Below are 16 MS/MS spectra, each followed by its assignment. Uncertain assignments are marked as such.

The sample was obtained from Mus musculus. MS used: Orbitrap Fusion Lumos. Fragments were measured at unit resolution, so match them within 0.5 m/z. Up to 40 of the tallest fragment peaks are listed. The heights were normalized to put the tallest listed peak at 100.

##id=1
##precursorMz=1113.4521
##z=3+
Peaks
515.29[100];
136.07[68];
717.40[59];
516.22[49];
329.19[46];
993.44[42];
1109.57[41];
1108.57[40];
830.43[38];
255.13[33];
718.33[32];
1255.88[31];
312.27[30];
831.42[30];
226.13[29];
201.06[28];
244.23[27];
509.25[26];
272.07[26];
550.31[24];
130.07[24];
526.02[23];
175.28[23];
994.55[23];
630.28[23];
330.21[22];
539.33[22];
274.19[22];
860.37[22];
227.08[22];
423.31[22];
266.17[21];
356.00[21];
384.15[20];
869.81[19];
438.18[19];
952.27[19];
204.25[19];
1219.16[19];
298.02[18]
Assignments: no ion series assigned
Peptide: unidentified

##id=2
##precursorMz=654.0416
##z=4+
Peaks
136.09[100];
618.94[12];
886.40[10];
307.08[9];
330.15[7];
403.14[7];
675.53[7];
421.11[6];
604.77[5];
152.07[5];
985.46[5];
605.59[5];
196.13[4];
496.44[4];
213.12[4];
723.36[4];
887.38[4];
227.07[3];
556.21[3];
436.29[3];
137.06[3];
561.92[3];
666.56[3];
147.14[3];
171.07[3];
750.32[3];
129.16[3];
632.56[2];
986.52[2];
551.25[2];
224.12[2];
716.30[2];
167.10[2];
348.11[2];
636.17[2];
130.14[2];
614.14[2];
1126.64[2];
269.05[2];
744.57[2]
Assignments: 147.14 [y1], 436.29 [y4], 551.25 [y5], 723.36 [y7], 886.40 [y8], 985.46 [y9], 561.92 [y10^2], 269.05 [b2], 604.77 [b12^2], 129.16 [y1-H2O], 171.07 [b2-H3PO4], 348.11 [b3-H2O], 136.09 [Imm-Y], 887.38 [y8 iso1], 986.52 [y9 iso1]
Peptide: TS(ph)PTSGEGTRPGGIIHVYGDDSSDK
P(correct): 80%
Other candidates: T(ph)SPTSGEGTRPGGIIHVYGDDSSDK - 10%
Positional isomers that this scan does not fully resolve.

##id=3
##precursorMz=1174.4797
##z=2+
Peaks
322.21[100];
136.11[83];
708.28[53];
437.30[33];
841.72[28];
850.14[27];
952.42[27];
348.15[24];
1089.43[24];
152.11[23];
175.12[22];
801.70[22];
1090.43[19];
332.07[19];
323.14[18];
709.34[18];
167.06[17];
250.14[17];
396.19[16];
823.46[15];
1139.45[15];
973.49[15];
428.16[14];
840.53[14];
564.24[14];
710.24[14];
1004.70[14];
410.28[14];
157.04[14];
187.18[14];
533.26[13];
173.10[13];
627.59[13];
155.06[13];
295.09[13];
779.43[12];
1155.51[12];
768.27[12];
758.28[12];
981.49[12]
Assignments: 175.12 [y1], 322.21 [y2], 437.30 [y3], 708.28 [y6], 823.46 [y7], 952.42 [y8], 1089.43 [y9], 973.49 [y16^2], 157.04 [y1-H2O], 850.14 [b16-H3PO4^2], 173.10 [a2], 709.34 [y6 iso1], 1090.43 [y9 iso1]
Peptide: LSTTPS(ph)PTNS(ph)LHEDGVDDFR
P(correct): 20%
Other candidates: LSTT(ph)PS(ph)PTNSLHEDGVDDFR - 10%; LSTTPS(ph)PT(ph)NSLHEDGVDDFR - 10%; LS(ph)TTPS(ph)PTNSLHEDGVDDFR - 10%
Positional isomers that this scan does not fully resolve.

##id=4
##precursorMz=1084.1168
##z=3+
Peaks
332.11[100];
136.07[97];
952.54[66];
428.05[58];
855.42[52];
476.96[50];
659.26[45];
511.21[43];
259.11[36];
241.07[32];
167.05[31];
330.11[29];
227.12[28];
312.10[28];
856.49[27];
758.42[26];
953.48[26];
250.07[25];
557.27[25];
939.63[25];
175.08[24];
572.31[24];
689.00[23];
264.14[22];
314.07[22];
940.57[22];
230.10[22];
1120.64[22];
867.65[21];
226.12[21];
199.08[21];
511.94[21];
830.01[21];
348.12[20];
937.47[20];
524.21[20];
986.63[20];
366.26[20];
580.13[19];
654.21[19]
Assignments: no ion series assigned
Peptide: no reliable match

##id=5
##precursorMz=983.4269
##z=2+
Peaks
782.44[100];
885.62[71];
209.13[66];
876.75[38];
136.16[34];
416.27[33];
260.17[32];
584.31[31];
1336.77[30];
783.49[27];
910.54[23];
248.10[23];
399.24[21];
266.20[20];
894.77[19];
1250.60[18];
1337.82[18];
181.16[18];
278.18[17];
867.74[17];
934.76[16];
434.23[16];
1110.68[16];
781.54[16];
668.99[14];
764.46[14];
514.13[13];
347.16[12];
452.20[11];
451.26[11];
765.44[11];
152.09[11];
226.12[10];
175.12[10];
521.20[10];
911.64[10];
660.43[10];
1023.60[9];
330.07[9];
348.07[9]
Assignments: 175.12 [y1], 416.27 [y4], 584.31 [y6], 782.44 [y8], 910.54 [y9], 1023.60 [y10], 1110.68 [y11], 1336.77 [y13], 668.99 [y13^2], 209.13 [b2], 399.24 [y4-NH3], 764.46 [y8-H2O], 278.18 [b3-H3PO4], 181.16 [a2], 934.76 [precursor-H3PO4^2], 783.49 [y8 iso1], 911.64 [y9 iso1], 1337.82 [y13 iso1]
Peptide: HAS(ph)SS(ph)PESLKPTPAPGSR
P(correct): 50%
Other candidates: HASS(ph)S(ph)PESLKPTPAPGSR - 35%; HAS(ph)S(ph)SPESLKPTPAPGSR - 10%
Positional isomers that this scan does not fully resolve.

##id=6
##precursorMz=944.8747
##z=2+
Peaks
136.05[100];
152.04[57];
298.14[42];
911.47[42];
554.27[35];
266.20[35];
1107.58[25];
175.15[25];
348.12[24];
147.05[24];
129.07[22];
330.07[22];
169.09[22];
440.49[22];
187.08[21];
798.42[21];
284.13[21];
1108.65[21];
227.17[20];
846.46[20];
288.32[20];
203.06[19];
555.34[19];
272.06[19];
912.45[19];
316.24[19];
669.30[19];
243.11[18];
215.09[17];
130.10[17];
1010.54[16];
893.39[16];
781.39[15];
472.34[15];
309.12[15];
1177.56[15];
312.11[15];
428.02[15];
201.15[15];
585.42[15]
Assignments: no ion series assigned
Peptide: unknown

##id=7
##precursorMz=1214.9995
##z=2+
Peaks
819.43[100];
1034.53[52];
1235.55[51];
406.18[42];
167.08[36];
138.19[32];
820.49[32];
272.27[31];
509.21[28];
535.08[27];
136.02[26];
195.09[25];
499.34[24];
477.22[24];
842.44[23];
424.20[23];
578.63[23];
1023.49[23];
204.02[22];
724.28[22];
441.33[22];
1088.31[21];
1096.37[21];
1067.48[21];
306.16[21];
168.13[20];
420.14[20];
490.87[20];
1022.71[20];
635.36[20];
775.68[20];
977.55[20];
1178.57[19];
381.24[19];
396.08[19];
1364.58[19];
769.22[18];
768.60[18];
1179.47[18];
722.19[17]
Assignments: no ion series assigned
Peptide: unknown

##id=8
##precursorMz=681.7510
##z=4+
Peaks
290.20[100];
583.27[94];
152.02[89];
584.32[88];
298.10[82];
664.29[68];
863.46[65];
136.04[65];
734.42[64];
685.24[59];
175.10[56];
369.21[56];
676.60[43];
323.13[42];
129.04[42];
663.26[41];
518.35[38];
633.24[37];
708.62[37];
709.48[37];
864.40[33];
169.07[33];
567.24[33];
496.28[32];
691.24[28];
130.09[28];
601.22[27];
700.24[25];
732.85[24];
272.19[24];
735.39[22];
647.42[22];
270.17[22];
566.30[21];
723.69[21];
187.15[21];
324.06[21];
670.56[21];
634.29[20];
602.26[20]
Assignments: 175.10 [y1], 290.20 [y2], 518.35 [y4], 633.24 [y5], 734.42 [y6], 863.46 [y7], 496.28 [y8^2], 187.15 [b2], 664.29 [b18^3], 272.19 [y2-H2O], 369.21 [b4-H2O], 583.27 [b12-H3PO4^2], 634.29 [y5 iso1], 735.39 [y6 iso1], 864.40 [y7 iso1]
Peptide: EGEAAGGDHET(ph)ES(ph)TSDKETDIDDR
P(correct): 30%
Other candidates: EGEAAGGDHET(ph)ESTS(ph)DKETDIDDR - 15%; EGEAAGGDHETES(ph)TS(ph)DKETDIDDR - 15%; EGEAAGGDHET(ph)EST(ph)SDKETDIDDR - 15%
Positional isomers that this scan does not fully resolve.

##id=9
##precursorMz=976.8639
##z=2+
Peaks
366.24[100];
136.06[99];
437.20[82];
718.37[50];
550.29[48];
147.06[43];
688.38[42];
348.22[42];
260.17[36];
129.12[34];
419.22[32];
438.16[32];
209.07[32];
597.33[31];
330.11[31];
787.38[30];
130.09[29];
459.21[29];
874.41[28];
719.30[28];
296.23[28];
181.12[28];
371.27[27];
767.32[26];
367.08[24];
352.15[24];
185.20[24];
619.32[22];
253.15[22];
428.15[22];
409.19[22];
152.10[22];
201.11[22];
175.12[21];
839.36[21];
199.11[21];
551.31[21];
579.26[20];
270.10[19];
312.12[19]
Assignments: 147.06 [y1], 260.17 [y2], 718.37 [y6], 366.24 [b3], 437.20 [b4], 550.29 [b5], 129.12 [y1-H2O], 371.27 [y3-H2O], 787.38 [y7-H3PO4], 874.41 [y8-H3PO4], 348.22 [b3-H2O], 419.22 [b4-H2O], 619.32 [b6-H3PO4], 201.11 [a2], 409.19 [a4], 367.08 [b3 iso1], 438.16 [b4 iso1], 551.31 [b5 iso1], 719.30 [y6 iso1]
Peptide: LDHALS(ph)S(ph)PSS(ph)PCEEIK
P(correct): 75%
Other candidates: LDHALS(ph)S(ph)PS(ph)SPCEEIK - 10%; LDHALS(ph)SPS(ph)S(ph)PCEEIK - 5%
Positional isomers that this scan does not fully resolve.

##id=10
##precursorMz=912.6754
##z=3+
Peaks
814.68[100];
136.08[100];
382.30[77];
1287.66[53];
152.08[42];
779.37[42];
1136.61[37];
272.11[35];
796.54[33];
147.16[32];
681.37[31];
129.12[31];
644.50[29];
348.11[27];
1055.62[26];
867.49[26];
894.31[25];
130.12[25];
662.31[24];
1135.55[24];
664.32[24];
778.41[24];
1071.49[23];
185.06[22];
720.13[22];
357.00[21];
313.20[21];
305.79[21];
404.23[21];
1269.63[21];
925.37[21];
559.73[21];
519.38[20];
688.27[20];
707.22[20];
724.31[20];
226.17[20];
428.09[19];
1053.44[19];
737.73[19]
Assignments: no ion series assigned
Peptide: unidentified

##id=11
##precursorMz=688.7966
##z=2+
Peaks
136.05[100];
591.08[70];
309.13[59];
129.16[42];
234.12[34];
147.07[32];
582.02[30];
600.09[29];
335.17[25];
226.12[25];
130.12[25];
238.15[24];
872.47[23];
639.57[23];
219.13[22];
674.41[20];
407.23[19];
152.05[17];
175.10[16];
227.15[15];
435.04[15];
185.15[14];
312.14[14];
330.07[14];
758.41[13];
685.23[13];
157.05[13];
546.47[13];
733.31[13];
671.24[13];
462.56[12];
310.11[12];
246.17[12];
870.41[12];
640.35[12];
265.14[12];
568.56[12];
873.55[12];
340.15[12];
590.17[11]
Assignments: 147.07 [y1], 234.12 [y2], 335.17 [y3], 674.41 [y6], 872.47 [y8], 758.41 [y7-NH3], 226.12 [b2-H3PO4], 407.23 [b3-H3PO4], 685.23 [b5-H2O], 129.16 [a1], 873.55 [y8 iso1]
Peptide: RS(ph)T(ph)PTPELTSK
P(correct): 95%

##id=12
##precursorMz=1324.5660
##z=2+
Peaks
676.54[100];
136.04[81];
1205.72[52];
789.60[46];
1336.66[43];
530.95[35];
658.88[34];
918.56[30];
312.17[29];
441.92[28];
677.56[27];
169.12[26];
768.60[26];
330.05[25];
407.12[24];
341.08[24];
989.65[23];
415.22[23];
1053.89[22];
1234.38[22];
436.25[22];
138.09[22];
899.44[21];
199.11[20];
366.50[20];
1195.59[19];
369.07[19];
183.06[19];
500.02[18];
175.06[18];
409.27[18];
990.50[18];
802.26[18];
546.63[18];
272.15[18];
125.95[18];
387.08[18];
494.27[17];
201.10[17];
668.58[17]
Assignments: no ion series assigned
Peptide: no peptide assigned

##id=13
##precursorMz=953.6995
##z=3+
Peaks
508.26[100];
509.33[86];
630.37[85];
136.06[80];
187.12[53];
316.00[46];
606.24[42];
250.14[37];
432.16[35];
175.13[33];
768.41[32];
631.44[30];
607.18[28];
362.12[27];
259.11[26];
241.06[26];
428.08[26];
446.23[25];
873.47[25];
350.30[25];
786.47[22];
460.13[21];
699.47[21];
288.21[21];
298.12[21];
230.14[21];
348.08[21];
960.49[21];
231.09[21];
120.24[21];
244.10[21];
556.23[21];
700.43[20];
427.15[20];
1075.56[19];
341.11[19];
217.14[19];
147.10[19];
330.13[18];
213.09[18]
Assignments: no ion series assigned
Peptide: unidentified

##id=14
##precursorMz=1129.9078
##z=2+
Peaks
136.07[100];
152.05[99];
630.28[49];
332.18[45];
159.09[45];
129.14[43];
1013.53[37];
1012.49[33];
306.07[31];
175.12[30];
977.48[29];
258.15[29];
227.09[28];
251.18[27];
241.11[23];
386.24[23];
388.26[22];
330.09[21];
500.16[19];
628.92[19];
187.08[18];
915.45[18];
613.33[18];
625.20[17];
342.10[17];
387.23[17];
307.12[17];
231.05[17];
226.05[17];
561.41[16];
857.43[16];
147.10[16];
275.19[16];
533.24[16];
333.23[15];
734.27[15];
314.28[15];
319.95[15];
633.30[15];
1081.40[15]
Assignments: no ion series assigned
Peptide: none found

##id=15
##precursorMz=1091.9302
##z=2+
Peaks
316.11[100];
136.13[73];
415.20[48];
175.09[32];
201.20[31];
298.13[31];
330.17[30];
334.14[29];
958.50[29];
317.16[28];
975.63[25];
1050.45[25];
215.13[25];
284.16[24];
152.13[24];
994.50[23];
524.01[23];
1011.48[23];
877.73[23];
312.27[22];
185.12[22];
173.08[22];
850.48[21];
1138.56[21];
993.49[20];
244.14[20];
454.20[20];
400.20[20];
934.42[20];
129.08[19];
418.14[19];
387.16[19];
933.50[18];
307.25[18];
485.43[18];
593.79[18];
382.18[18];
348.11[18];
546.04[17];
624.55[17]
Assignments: no ion series assigned
Peptide: unassigned

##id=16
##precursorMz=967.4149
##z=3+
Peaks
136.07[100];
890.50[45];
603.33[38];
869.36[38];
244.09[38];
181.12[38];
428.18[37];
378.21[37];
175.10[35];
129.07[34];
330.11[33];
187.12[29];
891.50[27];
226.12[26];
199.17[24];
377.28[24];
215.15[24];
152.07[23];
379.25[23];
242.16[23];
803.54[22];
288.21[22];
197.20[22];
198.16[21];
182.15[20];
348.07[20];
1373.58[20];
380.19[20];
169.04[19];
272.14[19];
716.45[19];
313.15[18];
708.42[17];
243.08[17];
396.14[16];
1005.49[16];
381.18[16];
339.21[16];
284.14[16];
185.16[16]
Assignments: no ion series assigned
Peptide: not identified